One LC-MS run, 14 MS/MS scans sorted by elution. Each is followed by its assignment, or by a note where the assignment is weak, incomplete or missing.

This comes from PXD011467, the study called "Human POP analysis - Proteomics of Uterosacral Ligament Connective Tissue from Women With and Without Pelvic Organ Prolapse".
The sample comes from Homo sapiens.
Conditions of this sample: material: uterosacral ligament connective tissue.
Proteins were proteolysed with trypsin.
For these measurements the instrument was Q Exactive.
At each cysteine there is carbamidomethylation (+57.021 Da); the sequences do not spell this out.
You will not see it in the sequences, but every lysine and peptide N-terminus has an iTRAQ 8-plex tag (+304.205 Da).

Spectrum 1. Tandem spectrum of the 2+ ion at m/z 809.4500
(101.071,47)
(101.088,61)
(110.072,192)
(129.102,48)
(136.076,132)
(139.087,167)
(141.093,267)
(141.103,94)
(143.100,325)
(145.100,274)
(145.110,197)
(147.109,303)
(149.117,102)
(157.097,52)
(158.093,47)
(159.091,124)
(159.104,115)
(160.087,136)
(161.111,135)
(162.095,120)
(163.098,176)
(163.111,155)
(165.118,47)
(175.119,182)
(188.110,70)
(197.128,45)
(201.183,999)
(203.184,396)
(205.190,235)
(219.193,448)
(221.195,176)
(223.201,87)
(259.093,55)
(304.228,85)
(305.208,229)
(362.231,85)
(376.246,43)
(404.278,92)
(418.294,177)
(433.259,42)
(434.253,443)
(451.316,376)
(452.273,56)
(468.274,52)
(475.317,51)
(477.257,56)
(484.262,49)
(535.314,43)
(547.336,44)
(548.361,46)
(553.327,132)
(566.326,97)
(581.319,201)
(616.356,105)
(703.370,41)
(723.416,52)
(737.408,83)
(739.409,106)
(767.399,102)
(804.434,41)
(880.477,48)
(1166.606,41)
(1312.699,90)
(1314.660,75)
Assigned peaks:
m/z 159.091: imm W
m/z 305.208: cleaved tag
m/z 434.253: b1
m/z 451.316: y1
m/z 553.327: a2
m/z 581.319: b2
m/z 737.408: y4
m/z 739.409: a3
m/z 767.399: b3
m/z 880.477: b4
m/z 1166.606: y7-NH3
Assignment: EFWLGNDK as its M+1 isotope [98%]
Explained intensity: 21% | Species: Homo sapiens | Observed mass: 1616.885 Da (M+1 peak)

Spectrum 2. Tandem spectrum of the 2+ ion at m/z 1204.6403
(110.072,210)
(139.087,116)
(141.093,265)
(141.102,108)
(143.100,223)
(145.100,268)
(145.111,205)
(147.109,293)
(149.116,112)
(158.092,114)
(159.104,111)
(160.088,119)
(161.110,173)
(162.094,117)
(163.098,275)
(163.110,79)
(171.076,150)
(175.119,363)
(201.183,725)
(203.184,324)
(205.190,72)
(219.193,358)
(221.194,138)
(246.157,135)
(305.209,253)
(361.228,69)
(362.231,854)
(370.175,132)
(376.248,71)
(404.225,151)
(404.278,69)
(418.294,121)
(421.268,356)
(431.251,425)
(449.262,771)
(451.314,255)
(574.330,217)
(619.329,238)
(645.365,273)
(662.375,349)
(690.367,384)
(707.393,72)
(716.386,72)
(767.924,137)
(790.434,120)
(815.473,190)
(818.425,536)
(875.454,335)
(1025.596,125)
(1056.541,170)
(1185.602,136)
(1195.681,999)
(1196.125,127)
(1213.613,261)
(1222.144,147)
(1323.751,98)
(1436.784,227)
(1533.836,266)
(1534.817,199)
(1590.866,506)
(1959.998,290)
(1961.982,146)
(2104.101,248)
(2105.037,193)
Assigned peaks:
m/z 158.092: y1-NH3
m/z 171.076: internal-P[+15.9949]G
m/z 175.119: y1
m/z 246.157: y2
m/z 362.231: b1
m/z 404.225: y4
m/z 421.268: a2
m/z 431.251: b2-H2O
m/z 449.262: b2
m/z 574.330: y6
m/z 619.329: b4
m/z 645.365: y7
m/z 662.375: y15(2+)
m/z 690.367: b5
m/z 790.434: a6
m/z 815.473: y9
m/z 818.425: b6
m/z 875.454: b7
m/z 1025.596: y11
m/z 1195.681: y13
m/z 1196.125: p-NH3(2+)
m/z 1213.613: b11
m/z 1323.751: y15
m/z 1436.784: y16
m/z 1533.836: y17
m/z 1590.866: y18
m/z 1959.998: y22
Assignment: GSP[+15.9949]GAQGPP[+15.9949]GAP[+15.9949]GPLGIAGITGAR [70%]
Observed mass: 2407.266 Da

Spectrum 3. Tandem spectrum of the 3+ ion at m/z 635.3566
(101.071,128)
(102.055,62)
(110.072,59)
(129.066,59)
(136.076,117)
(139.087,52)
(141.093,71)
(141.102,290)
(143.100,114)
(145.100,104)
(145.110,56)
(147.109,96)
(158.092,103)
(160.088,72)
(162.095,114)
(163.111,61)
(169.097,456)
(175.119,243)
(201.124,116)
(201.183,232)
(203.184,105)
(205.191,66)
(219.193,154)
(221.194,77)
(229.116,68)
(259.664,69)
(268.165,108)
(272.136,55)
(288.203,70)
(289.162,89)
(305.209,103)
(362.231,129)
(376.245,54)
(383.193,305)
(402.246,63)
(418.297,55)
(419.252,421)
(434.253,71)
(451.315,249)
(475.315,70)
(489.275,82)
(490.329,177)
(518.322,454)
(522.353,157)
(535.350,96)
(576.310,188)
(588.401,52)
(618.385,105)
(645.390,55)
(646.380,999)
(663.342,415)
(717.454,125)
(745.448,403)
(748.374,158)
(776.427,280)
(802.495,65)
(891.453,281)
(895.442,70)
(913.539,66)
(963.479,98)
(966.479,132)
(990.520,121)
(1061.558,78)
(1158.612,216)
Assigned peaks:
m/z 101.071: imm Q
m/z 141.102: internal-PA-CO
m/z 158.092: y1-NH3
m/z 169.097: internal-PA
m/z 175.119: y1
m/z 201.124: internal-IS
m/z 229.116: internal-DI
m/z 268.165: internal-VPA
m/z 272.136: y3-NH3
m/z 289.162: y3
m/z 362.231: b1
m/z 383.193: internal-PAVD
m/z 402.246: y4
m/z 419.252: b2
m/z 489.275: y5
m/z 490.329: a3
m/z 518.322: b3
m/z 576.310: y6
m/z 618.385: a4
m/z 646.380: b4
m/z 663.342: y7
m/z 717.454: a5
m/z 745.448: b5
m/z 776.427: y8
m/z 891.453: y9
m/z 913.539: b7
m/z 990.520: y10
m/z 1061.558: y11
m/z 1158.612: y12
Assignment: GGVQVPAVDISSSLGGR as its M+1 isotope [99%]
Explained intensity: 67% | Species: Homo sapiens | Observed mass: 1903.048 Da (M+1 peak)

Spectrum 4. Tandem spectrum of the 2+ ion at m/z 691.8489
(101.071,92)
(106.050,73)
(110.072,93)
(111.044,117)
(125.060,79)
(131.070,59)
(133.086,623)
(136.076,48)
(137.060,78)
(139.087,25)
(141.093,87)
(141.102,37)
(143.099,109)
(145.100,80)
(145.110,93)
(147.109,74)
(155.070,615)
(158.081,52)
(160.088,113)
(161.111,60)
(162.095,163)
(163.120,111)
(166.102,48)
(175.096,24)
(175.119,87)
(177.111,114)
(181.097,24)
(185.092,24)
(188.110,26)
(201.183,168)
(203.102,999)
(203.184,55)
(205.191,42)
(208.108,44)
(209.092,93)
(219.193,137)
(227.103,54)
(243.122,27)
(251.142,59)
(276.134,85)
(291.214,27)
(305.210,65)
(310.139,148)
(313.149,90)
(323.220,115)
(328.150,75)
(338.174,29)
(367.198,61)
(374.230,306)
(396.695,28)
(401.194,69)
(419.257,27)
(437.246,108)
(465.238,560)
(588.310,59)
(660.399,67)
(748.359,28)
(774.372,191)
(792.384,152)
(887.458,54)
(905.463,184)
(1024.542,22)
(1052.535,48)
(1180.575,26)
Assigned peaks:
m/z 101.071: imm Q
m/z 106.050: y1
m/z 185.092: y2-H2O
m/z 203.102: y2
m/z 305.210: cleaved tag
m/z 310.139: internal-PET-H2O
m/z 313.149: y3-H2O
m/z 328.150: internal-PET
m/z 437.246: a1
m/z 465.238: b1
m/z 774.372: b4-H2O
m/z 792.384: b4
m/z 887.458: b5-H2O
m/z 905.463: b5
m/z 1024.542: a6
m/z 1052.535: b6
m/z 1180.575: b7
Assignment: CPETLFQPS [99%]
Explained intensity: 39% | Observed mass: 1381.683 Da | Peptide ends: one end was not made by the enzyme

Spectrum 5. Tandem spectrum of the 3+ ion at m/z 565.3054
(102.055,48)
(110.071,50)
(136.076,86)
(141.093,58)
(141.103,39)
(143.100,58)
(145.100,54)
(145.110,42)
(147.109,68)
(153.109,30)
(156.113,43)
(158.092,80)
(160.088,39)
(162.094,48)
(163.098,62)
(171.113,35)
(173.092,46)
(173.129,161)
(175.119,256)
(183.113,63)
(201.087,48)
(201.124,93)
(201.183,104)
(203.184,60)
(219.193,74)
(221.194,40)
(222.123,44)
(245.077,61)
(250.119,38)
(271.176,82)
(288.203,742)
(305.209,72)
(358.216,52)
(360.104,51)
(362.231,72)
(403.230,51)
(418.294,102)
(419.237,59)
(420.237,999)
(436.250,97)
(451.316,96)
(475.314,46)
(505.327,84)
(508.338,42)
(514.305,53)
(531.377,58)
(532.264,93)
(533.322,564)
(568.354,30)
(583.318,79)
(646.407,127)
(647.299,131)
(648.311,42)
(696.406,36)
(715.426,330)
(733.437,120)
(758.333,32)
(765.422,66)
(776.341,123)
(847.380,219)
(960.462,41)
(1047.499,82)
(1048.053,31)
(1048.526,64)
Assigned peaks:
m/z 102.055: imm E
m/z 158.092: y1-NH3
m/z 173.092: internal-AE-CO
m/z 173.129: internal-IS-CO
m/z 175.119: y1
m/z 183.113: internal-IS-H2O
m/z 201.087: internal-AE
m/z 201.124: internal-IS
m/z 245.077: internal-ED
m/z 271.176: y2-NH3
m/z 288.203: y2
m/z 360.104: internal-DED
m/z 403.230: y3
m/z 420.237: b1
m/z 505.327: a2
m/z 533.322: b2
m/z 646.407: b3
m/z 647.299: y5
m/z 715.426: b4-H2O
m/z 733.437: b4
m/z 758.333: y6-H2O
m/z 776.341: y6
m/z 847.380: y7
m/z 960.462: y8
m/z 1047.499: y9
Assignment: DIISIAEDEDLR as its M+1 isotope [99%]
Explained intensity: 67% | Species: Homo sapiens | Observed mass: 1692.894 Da (M+1 peak)

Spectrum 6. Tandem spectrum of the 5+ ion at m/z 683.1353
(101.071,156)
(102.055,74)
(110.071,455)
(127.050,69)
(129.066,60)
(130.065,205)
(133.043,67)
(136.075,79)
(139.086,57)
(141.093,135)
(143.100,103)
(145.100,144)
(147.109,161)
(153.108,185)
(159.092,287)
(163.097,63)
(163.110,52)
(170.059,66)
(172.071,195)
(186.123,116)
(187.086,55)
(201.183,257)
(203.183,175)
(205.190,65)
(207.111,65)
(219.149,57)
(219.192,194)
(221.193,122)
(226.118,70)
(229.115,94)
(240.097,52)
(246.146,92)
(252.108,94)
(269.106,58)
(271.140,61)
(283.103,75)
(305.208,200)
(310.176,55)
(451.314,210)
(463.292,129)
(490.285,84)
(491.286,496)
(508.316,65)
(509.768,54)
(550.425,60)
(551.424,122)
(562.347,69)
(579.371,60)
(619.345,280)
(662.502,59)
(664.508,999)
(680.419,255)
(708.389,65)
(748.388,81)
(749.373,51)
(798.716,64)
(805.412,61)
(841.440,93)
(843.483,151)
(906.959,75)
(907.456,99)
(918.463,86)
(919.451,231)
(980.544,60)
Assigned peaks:
m/z 101.071: imm Q
m/z 102.055: imm E
m/z 110.071: imm H
m/z 133.043: imm C(cam)
m/z 136.075: imm Y
m/z 159.092: imm W
m/z 271.140: internal-GNV
m/z 451.314: y1
m/z 463.292: a1
m/z 491.286: b1
m/z 562.347: y2-NH3
m/z 579.371: y2
m/z 619.345: b2
m/z 680.419: y3
m/z 708.389: y9(2+)
m/z 748.388: b3
m/z 749.373: y16(3+)
m/z 805.412: b4
m/z 841.440: y11(2+)
m/z 843.483: y4
m/z 906.959: y12(2+)
m/z 907.456: y12(2+)+i
m/z 919.451: b5
m/z 980.544: y5
Assignment: WQEGNVFSCSVMHEALHNHYTQK as its M+1 isotope [98%]
Explained intensity: 42% | Species: Homo sapiens | Observed mass: 3410.640 Da (M+1 peak)

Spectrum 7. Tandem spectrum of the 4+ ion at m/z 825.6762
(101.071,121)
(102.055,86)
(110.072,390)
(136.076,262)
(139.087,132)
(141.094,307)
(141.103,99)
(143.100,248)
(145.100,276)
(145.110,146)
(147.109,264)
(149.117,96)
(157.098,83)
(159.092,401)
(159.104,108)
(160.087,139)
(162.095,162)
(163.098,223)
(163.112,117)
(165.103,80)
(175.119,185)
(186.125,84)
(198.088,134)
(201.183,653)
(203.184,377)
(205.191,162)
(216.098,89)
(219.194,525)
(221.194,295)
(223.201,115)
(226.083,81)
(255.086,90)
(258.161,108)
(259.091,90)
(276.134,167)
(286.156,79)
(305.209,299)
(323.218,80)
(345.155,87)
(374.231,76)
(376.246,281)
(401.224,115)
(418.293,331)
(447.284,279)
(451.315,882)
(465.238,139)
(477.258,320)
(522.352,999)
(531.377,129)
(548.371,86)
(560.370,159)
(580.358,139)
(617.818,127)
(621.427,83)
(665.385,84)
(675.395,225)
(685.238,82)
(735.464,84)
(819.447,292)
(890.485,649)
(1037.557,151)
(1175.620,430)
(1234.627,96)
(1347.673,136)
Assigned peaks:
m/z 101.071: imm Q
m/z 102.055: imm E
m/z 110.072: imm H
m/z 159.092: imm W
m/z 198.088: internal-SGA-H2O
m/z 216.098: internal-SGA
m/z 276.134: internal-GAF
m/z 305.209: cleaved tag
m/z 376.246: b1
m/z 447.284: b2
m/z 451.315: y1
m/z 522.352: y2
m/z 560.370: b3
m/z 621.427: y3
m/z 675.395: b4
m/z 735.464: y4
m/z 819.447: b6
m/z 890.485: b7
m/z 1037.557: b8
m/z 1234.627: b10-H2O
Assignment: AALDSGAFQSVWVSTDHDEIENVAK as its M+2 isotope [90%]
Explained intensity: 42% | Species: Homo sapiens | Observed mass: 3298.676 Da (M+2 peak)

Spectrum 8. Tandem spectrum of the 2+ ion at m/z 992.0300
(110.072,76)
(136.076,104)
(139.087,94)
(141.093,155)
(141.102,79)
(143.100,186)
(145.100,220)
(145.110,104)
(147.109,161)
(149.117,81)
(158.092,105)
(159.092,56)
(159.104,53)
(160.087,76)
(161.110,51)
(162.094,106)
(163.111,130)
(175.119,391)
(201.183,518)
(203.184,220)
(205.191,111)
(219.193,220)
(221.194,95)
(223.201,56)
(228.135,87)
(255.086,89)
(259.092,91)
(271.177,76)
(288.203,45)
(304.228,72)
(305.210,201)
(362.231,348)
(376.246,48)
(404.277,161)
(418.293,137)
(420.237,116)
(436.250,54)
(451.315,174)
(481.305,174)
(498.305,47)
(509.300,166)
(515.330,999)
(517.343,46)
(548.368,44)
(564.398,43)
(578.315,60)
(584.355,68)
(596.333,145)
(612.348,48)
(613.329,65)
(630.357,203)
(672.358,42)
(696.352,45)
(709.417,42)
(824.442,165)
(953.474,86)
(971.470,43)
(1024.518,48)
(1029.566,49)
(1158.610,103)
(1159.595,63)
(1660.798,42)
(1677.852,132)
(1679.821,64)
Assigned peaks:
m/z 158.092: y1-NH3
m/z 175.119: y1
m/z 228.135: internal-NL
m/z 271.177: y2-NH3
m/z 288.203: y2
m/z 305.210: cleaved tag
m/z 362.231: b1
m/z 481.305: a2
m/z 498.305: y5-NH3
m/z 509.300: b2
m/z 515.330: y5
m/z 578.315: b3-H2O
m/z 596.333: b3
m/z 613.329: y6-NH3
m/z 630.357: y6
m/z 709.417: b4
m/z 824.442: b5
m/z 953.474: b6
m/z 1024.518: b7
m/z 1029.566: y10
m/z 1158.610: y11
m/z 1677.852: b14-NH3
Assignment: GFSLDEATNLN[+0.9840]GGLLR as its M+1 isotope [90%]
Explained intensity: 46% | Species: Homo sapiens | Observed mass: 1982.045 Da (M+1 peak)

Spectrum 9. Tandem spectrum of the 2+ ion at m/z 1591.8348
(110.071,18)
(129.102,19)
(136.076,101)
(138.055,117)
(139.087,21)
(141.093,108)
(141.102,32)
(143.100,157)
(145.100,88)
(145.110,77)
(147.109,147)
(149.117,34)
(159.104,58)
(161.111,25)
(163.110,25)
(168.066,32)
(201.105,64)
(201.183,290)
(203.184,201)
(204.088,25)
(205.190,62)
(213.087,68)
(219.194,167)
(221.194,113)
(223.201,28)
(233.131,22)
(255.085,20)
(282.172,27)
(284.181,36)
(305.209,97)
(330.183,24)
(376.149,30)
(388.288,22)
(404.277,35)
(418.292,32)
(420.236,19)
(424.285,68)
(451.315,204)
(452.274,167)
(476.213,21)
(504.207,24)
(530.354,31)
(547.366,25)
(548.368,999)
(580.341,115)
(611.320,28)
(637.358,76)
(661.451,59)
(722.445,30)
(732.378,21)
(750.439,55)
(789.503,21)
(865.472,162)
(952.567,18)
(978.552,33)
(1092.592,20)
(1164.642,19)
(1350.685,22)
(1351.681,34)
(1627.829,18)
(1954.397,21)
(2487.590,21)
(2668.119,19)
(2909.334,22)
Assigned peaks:
m/z 136.076: imm Y
m/z 213.087: internal-PD
m/z 305.209: cleaved tag
m/z 376.149: internal-YPD
m/z 424.285: a1
m/z 451.315: y1
m/z 452.274: b1
m/z 504.207: internal-PDYGA
m/z 530.354: y2-H2O
m/z 548.368: y2
m/z 580.341: b2
m/z 637.358: b3
m/z 661.451: y3
m/z 722.445: a4
m/z 750.439: b4
m/z 789.503: y5
m/z 865.472: b5
m/z 952.567: y6
m/z 978.552: b6
m/z 1092.592: b7
m/z 1164.642: y8
m/z 1350.685: b9
m/z 1351.681: b9+i
Assignment: FQGLDLNEELYLGGYPDYGAIPK as its M+2 isotope [99%]
Explained intensity: 51% | Species: Homo sapiens | Observed mass: 3181.655 Da (M+2 peak)

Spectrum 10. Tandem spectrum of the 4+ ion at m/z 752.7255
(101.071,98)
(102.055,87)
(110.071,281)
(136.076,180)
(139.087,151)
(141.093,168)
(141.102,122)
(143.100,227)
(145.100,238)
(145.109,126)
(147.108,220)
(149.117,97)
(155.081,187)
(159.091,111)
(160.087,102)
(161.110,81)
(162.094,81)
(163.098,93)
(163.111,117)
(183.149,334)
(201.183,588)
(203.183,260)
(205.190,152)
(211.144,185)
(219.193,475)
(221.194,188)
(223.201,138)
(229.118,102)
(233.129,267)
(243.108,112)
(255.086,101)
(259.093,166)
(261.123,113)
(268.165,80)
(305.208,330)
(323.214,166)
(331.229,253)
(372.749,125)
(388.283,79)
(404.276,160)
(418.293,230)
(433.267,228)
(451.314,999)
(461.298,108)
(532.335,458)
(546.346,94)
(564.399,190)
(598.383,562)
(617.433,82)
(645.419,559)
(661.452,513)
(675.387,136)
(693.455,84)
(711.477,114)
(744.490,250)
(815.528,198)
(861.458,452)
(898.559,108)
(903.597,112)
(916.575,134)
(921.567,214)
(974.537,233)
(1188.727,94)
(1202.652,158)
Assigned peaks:
m/z 136.076: imm Y
m/z 268.165: internal-PGI
m/z 331.229: y3(2+)
m/z 418.293: b1
m/z 451.314: y1
m/z 532.335: b2
m/z 546.346: y7(2+)
m/z 564.399: y2
m/z 617.433: a3
m/z 645.419: b3
m/z 661.452: y3
m/z 693.455: internal-FLK
m/z 744.490: b4
m/z 815.528: b5
m/z 898.559: b6-H2O
m/z 903.597: internal-PLFLK
m/z 916.575: b6
m/z 921.567: y5
m/z 1188.727: y8
Assignment: LNLVATPLFLKPGIPYPIK as its M+1 isotope [99%]
Explained intensity: 36% | Species: Homo sapiens | Observed mass: 3006.873 Da (M+1 peak)

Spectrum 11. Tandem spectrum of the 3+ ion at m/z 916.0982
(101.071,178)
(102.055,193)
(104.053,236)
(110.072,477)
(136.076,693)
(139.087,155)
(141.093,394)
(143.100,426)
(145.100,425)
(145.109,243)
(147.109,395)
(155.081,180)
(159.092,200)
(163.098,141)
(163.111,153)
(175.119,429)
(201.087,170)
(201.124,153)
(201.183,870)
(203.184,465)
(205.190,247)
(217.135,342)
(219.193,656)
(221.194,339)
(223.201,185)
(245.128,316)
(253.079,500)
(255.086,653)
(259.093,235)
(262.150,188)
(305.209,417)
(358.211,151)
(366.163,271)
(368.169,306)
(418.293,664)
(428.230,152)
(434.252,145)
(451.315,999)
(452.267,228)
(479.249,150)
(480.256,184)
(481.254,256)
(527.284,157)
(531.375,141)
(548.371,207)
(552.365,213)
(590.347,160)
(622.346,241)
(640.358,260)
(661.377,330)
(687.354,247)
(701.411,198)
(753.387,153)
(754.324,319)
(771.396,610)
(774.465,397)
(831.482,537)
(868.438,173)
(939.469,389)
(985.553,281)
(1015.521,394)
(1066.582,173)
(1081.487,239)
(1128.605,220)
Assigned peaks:
m/z 104.053: imm M
m/z 175.119: y1
m/z 245.128: y2-NH3
m/z 262.150: y2
m/z 480.256: y4
m/z 622.346: b3-H2O
m/z 640.358: b3
m/z 753.387: b4-H2O
m/z 754.324: y6
m/z 771.396: b4
m/z 1015.521: b6
m/z 1081.487: y9
m/z 1128.605: b7
Assignment: FSTMPFLFCN[+0.9840]INNVCNFASR as its M+2 isotope [70%]; or FSTMPFLFCNINNVCNFASR as its M+3 isotope [10%]
Species: Homo sapiens | Observed mass: 2745.273 Da (M+2 peak)

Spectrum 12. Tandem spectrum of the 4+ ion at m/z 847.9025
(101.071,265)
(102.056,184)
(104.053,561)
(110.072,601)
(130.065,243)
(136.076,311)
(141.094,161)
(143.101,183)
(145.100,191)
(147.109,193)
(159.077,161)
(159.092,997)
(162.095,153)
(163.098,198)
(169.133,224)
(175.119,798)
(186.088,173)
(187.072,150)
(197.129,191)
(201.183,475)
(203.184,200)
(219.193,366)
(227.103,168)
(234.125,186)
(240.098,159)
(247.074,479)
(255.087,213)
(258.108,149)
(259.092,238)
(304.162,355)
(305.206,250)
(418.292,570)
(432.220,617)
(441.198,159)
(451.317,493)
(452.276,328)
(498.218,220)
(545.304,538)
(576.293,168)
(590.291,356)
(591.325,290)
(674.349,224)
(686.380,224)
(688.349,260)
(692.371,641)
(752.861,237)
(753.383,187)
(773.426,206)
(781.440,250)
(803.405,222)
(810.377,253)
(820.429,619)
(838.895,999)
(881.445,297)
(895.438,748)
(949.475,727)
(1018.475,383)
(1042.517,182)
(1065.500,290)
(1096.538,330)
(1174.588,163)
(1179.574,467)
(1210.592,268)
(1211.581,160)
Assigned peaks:
m/z 101.071: imm Q
m/z 102.056: imm E
m/z 104.053: imm M
m/z 110.072: imm H
m/z 159.077: internal-DA-CO
m/z 169.133: internal-PV-CO
m/z 175.119: y1
m/z 186.088: internal-AN
m/z 187.072: internal-DA
m/z 197.129: internal-PV
m/z 240.098: internal-EQ-H2O
m/z 247.074: internal-MD
m/z 258.108: internal-EQ
m/z 304.162: y2
m/z 432.220: y3
m/z 441.198: internal-PVED
m/z 452.276: b1
m/z 498.218: internal-PVEDG
m/z 545.304: y4
m/z 590.291: b7(2+)
m/z 688.349: b9(2+)
m/z 692.371: y5
m/z 781.440: b4
m/z 803.405: y6-NH3
m/z 810.377: b11(2+)
m/z 820.429: y6
m/z 838.895: b12(2+)
m/z 895.438: b13(2+)
m/z 949.475: y7
m/z 1018.475: b15(2+)
m/z 1042.517: b6
m/z 1096.538: y8
m/z 1179.574: b7
m/z 1210.592: y9
Assignment: FTLDCTHPVEDGIMDAANFEQFLQER as its M+1 isotope [95%]
Explained intensity: 61% | Species: Homo sapiens | Observed mass: 3387.581 Da (M+1 peak)

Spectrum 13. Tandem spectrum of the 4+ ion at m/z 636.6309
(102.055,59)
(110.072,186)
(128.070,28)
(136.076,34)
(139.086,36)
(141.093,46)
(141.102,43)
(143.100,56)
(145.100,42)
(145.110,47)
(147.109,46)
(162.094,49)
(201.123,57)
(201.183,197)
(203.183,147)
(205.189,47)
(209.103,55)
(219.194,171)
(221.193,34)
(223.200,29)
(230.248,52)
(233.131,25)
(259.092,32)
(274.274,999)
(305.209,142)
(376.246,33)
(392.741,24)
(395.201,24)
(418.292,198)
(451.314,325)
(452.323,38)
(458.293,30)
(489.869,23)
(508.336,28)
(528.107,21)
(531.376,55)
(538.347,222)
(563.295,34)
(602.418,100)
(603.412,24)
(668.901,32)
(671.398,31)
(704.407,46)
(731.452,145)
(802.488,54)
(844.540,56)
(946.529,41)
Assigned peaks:
m/z 102.055: imm E
m/z 110.072: imm H
m/z 305.209: cleaved tag
m/z 395.201: internal-ASVH
m/z 418.292: b1
m/z 451.314: y1
m/z 531.376: b2
m/z 538.347: y2
m/z 602.418: b3
m/z 731.452: b4
m/z 844.540: b5
m/z 946.529: b16(2+)
Assignment: LLAELPASVHALTGVDLSK as its M+1 isotope [90%]
Explained intensity: 37% | Species: Homo sapiens | Observed mass: 2542.494 Da (M+1 peak)

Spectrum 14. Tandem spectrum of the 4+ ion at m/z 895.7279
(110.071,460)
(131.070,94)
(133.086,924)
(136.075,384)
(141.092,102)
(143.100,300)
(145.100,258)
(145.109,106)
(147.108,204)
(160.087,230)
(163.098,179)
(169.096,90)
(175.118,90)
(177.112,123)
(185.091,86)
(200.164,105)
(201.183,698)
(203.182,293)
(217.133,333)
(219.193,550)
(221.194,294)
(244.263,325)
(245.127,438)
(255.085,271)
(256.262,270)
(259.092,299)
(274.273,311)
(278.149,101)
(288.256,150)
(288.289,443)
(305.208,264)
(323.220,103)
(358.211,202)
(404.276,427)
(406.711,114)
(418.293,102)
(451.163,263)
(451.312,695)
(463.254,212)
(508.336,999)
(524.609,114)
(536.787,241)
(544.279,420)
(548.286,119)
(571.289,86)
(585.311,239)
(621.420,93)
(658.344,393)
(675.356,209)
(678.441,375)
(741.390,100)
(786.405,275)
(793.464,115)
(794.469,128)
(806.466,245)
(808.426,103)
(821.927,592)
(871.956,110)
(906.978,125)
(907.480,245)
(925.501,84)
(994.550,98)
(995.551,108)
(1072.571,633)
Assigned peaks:
m/z 110.071: imm H
m/z 305.208: cleaved tag
m/z 358.211: internal-LFP
m/z 406.711: b5(2+)
m/z 451.312: y1
m/z 463.254: b6(2+)
m/z 508.336: y2
m/z 536.787: b7(2+)
m/z 585.311: b8(2+)
m/z 621.420: y3
m/z 658.344: b3
m/z 675.356: b10-H2O(2+)
m/z 678.441: y4
m/z 786.405: b12(2+)
m/z 793.464: y5
m/z 794.469: y5+i
m/z 821.927: b13(2+)
m/z 906.978: b15(2+)
m/z 907.480: b6-H2O
m/z 925.501: b6
m/z 995.551: y7
m/z 1072.571: b7
Assignment: ESHPGLFPPTFGAVAPFLADLDTTDGLGK as its M+1 isotope [99%]
Explained intensity: 40% | Species: Homo sapiens | Observed mass: 3578.882 Da (M+1 peak)